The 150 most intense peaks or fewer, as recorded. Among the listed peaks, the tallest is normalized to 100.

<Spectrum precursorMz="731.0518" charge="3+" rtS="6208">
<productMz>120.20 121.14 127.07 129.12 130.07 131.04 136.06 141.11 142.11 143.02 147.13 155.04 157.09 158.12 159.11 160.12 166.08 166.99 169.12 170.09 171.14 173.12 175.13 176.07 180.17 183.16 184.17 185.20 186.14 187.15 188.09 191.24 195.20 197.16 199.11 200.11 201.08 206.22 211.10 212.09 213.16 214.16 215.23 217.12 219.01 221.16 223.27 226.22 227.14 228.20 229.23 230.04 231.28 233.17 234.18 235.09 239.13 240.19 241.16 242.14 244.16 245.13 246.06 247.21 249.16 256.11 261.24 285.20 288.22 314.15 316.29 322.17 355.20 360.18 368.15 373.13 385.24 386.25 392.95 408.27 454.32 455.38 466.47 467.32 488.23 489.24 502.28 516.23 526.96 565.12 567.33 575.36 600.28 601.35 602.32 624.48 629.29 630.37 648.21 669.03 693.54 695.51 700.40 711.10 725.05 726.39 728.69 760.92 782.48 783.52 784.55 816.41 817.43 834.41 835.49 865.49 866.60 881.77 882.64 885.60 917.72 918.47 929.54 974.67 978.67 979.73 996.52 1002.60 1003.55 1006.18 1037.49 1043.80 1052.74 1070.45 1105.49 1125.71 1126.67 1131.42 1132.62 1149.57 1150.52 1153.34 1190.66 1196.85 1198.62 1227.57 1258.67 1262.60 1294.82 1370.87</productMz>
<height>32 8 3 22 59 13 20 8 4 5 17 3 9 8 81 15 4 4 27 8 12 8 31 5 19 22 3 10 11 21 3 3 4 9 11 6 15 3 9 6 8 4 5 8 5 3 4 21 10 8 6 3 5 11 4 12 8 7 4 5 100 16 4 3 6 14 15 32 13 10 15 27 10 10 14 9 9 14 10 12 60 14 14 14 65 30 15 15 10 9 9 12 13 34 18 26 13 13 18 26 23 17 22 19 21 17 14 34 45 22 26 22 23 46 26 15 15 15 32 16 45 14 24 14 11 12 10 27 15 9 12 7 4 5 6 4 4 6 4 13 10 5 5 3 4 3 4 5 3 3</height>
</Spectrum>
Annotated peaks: 147.13 -> y1 +K; 244.16 -> y2 +P; 454.32 -> y4 +PL; 567.33 -> y5 +L; 624.48 -> y6 +G; 695.51 -> y7 +A; 782.48 -> y8 +S; 929.54 -> y9 +M(ox); 285.20 -> b2 +FH; 386.25 -> b3 +T; 834.41 -> b6 +VYW; 466.47 -> b7^2 +P; 1002.60 -> b8 +A; 1149.57 -> b9 +F; 575.36 -> b9^2; 1262.60 -> b10 +L; 784.55 -> b13^2 +M(ox)SA; 917.72 -> b16^2 +GLP; 974.67 -> b17^2 +L; 129.12 -> y1-18; 130.07 -> y1-17; 226.22 -> y2-18; 368.15 -> b3-18; 816.41 -> b6-18; 120.20 -> Imm-F; 136.06 -> Imm-Y; 159.11 -> Imm-W; 455.38 -> y4 13C; 783.52 -> y8 13C; 835.49 -> b6 13C; 1003.55 -> b8 13C; 1150.52 -> b9 13C
Top hit: FHTVYWPAFLM(ox)SAGLPLPK
Assignment confidence: high
Alternative assignments: none found
Mods: oxidation on M11 | Calculated monoisotopic mass: 2190.1336 Da | Error: -0.0 ppm | Share of listed intensity explained: 40% | Bonds covered: 15 of 18 | From protein: Methionine--tRNA ligase (metG, I7FSA8) | Location: 269-287

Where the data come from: Organism: Mycolicibacterium smegmatis. The sample: material: whole cells; medium: Middlebrook 7H9; time: mid-exponential phase (OD600 0.8); genotype: wild type. The enzyme used for digestion was trypsin. Note that the instrument was Orbitrap Fusion. The fragment scans are low resolution (about ±0.5 m/z).